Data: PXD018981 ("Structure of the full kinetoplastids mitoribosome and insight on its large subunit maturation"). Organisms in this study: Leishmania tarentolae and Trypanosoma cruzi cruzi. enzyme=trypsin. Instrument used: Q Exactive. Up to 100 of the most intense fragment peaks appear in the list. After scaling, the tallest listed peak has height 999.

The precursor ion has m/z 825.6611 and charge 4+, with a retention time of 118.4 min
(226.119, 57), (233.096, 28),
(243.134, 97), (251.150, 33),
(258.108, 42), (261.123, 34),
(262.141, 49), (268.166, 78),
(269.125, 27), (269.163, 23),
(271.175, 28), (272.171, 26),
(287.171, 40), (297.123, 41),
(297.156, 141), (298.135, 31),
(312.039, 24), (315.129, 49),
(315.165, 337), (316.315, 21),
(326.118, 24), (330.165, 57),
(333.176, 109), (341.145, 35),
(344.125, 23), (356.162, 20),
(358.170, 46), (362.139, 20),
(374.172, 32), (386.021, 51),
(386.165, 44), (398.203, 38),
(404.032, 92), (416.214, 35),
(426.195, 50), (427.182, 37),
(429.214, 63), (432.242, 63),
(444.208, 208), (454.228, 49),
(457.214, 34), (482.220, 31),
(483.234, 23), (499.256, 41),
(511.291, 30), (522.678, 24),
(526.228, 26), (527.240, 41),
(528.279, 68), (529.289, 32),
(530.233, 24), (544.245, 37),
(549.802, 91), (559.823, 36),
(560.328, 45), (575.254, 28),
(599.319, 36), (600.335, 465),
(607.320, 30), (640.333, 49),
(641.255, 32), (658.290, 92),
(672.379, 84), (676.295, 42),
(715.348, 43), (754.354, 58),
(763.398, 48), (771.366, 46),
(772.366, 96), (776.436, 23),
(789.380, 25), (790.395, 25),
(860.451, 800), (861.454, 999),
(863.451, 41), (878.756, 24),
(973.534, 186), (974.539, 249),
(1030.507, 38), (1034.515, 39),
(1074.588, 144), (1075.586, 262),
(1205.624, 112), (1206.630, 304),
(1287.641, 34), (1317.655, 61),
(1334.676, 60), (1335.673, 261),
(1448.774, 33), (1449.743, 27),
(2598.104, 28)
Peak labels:
549.802 → y9²⁺
607.320 → y10²⁺ +D
1287.641 → y22²⁺
258.108 → b3 +AEG
315.129 → b4 +G
386.165 → b5 +A
499.256 → b6 +L
863.451 → b9 +NLH
1335.673 → y23-NH3²⁺
297.123 → b4-H2O
771.366 → b15-NH3²⁺
358.170 → a5
Call: AEGGALNLHLQHAMDELNTADTREHILSSR
Confidence: 90%
PTMs: none
Precursor mass error: +1.2 ppm
Intensity explained: 10%
Cleavages seen: 8 of 29
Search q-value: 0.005
Order not fixed by the main ion series: A1-G3, N7-L8, L10-A20, T22-R30